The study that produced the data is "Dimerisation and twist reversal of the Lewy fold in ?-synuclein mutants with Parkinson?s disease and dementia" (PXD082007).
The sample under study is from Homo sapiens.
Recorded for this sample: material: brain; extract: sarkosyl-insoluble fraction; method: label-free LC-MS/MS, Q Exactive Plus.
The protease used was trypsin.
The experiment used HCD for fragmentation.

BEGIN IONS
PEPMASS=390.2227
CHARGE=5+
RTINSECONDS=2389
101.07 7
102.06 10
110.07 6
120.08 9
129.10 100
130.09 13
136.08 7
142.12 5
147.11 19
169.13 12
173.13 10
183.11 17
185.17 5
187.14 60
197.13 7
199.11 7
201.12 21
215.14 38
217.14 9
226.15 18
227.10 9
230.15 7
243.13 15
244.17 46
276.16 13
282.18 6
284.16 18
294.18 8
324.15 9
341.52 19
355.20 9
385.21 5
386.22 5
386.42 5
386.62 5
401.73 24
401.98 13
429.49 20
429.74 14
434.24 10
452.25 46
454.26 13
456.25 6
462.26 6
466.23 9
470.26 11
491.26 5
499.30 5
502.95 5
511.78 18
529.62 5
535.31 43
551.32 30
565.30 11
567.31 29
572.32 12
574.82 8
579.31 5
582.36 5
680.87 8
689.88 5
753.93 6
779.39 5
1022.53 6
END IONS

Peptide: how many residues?
It has 17 residues.

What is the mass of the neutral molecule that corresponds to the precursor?
Using (m/z − 1.00728) × 5, the mass is 1946.077 Da.

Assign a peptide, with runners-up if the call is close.
#1 TIEPKEVKPETKPPEPK (high)

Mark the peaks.
147.11: y1, 244.17: y2, 470.26: y4, 567.31: y5, 284.16: y5++, 511.78: y9++, 341.52: y9+++, 689.88: y12++, 753.93: y13++, 502.95: y13+++, 535.31: y14+++, 215.14: b2, 129.10: y1-H2O, 130.09: y1-NH3, 226.15: y2-H2O, 355.20: y3-H2O, 452.25: y4-H2O, 680.87: y12-H2O++, 197.13: b2-H2O, 551.32: b5-H2O, 276.16: b5-H2O++, 187.14: a2, 386.62: p-H2O^5, 199.11: EP-CO internal, 227.10: EP internal, 230.15: TK internal, 243.13: IE internal, 324.15: PPE internal, 582.36: PKEVK internal, 102.06: imm(E)

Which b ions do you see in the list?
b2.

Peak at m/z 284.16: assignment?
It is y5++ at m/z 284.16: the last 5 residues (PPEPK), charge 2+.

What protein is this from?
Gamma-aminobutyric acid receptor subunit alpha-1 (GABRA1, P14867), residues 394 to 410.

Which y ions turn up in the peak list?
y1, y2, y4, y5, y9, y12, y13 and y14.